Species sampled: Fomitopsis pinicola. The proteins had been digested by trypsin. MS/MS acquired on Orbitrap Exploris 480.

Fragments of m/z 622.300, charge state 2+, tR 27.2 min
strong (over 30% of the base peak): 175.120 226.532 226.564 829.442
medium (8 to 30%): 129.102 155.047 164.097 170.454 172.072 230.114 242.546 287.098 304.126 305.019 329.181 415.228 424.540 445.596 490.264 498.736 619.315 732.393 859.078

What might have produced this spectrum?
GNDQPLETVDR - confident, 99%

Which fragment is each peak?
829.442  y(7)
175.120  y(1)
172.072  b(2)
287.098  b(3)
490.264  y(4)
619.315  y(5)
155.047  b(2)-NH3
732.393  y(6)
415.228  y(7)++